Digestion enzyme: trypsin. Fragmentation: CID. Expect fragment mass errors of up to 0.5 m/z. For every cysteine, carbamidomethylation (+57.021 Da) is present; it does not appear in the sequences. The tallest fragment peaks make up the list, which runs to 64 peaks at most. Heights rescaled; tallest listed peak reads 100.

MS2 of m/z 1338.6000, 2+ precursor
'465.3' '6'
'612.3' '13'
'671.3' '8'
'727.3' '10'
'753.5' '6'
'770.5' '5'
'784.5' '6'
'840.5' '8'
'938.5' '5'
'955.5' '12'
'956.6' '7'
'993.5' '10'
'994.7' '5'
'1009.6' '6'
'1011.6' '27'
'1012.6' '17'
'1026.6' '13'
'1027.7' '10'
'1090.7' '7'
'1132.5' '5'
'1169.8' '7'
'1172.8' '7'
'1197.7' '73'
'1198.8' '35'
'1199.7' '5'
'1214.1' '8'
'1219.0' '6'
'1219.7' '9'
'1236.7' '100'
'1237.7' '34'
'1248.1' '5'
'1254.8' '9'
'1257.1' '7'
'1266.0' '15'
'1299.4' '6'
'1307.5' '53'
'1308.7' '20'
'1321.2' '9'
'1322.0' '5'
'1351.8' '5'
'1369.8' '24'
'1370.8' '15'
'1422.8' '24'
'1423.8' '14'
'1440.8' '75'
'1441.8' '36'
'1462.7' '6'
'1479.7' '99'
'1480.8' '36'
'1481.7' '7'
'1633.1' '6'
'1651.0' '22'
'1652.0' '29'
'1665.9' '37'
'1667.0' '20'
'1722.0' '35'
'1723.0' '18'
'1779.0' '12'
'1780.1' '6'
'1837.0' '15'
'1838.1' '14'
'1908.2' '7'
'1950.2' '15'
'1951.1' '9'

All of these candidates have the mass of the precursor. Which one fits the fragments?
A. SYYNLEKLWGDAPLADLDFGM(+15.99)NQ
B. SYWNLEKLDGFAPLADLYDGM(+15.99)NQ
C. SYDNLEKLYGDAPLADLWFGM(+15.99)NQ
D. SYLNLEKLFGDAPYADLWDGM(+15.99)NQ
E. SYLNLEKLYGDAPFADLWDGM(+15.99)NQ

Choose A, SYYNLEKLWGDAPLADLDFGM(+15.99)NQ.

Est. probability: 0.99
Marked peaks: 465.3 -> y4, 612.3 -> y5, 727.3 -> y6, 840.5 -> y7, 955.5 -> y8, 1026.6 -> y9, 1236.7 -> y11, 1307.5 -> y12, 1479.7 -> y14, 1665.9 -> y15, 1779.0 -> y16, 770.5 -> b6, 1011.6 -> b8, 1197.7 -> b9, 1254.8 -> b10, 1369.8 -> b11, 1440.8 -> b12, 1651.0 -> b14, 1722.0 -> b15, 1837.0 -> b16, 1950.2 -> b17, 938.5 -> y8-NH3, 1219.7 -> y11-NH3, 1462.7 -> y14-NH3, 753.5 -> b6-NH3, 993.5 -> b8-H2O, 1351.8 -> b11-H2O, 1633.1 -> b14-H2O, 1169.8 -> a9, 1422.8 -> y13 or b12-H2O, 956.6 -> y8 M+1, 1012.6 -> b8 M+1, 1027.7 -> y9 M+1, 1198.8 -> b9 M+1, 1237.7 -> y11 M+1, 1308.7 -> y12 M+1, 1370.8 -> b11 M+1, 1441.8 -> b12 M+1, 1480.8 -> y14 M+1, 1667.0 -> y15 M+1, 1723.0 -> b15 M+1, 1780.1 -> y16 M+1, 1838.1 -> b16 M+1, 1951.1 -> b17 M+1